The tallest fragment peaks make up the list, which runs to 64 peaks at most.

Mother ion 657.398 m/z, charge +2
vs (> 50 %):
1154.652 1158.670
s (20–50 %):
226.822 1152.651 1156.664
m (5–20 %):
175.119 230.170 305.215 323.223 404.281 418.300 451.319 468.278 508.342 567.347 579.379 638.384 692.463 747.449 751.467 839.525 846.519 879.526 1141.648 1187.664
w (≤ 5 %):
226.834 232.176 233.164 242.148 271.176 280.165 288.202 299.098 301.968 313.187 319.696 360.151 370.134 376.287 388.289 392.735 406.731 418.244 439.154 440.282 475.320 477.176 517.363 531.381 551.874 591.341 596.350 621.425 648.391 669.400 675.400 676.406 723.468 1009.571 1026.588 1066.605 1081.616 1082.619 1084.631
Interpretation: (tmtpro)-YVALQFLR, probability 99%
Elemental formula: C57[13C]7H101N13[15N]2O14
Monoisotopic mass: 1312.7828 Da
Explained intensity: 23%
Assigned peaks: 175.119 = y1, 271.176 = y2-NH3, 288.202 = y2, 305.215 = tag ion, 313.187 = internal-ALQ, 418.244 = y3-NH3, 440.282 = a1, 468.278 = b1, 567.347 = b2, 638.384 = b3, 648.391 = parent-H2O²⁺, 676.406 = y5, 723.468 = a4, 747.449 = y6, 751.467 = b4, 846.519 = y7, 879.526 = b5, 1009.571 = b6-NH3, 1026.588 = b6

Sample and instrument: Digested with trypsin. Mass spectrometer: Orbitrap Fusion Lumos.